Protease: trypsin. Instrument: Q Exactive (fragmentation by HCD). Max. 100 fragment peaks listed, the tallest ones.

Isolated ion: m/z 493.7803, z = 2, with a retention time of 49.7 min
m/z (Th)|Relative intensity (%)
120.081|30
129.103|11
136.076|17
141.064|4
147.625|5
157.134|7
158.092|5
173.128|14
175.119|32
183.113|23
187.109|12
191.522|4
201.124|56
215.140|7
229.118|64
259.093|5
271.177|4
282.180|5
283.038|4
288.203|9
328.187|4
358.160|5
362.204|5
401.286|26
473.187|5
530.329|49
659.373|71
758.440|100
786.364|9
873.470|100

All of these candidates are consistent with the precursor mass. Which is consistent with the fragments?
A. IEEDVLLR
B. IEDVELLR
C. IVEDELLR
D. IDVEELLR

Option D: IDVEELLR. Match counts for b and y ions: 4 for A, 6 for B, 5 for C and 9 for D.

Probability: 99%
Matched peaks: 158.092 [y(1)-NH3], 175.119 [y(1)], 201.124 [a(2)], 229.118 [b(2)], 259.093 [EE internal], 271.177 [y(2)-NH3], 288.203 [y(2)], 328.187 [b(3)], 358.160 [VEE internal], 401.286 [y(3)], 473.187 [DVEE internal], 530.329 [y(4)], 659.373 [y(5)], 758.440 [y(6)], 873.470 [y(7)]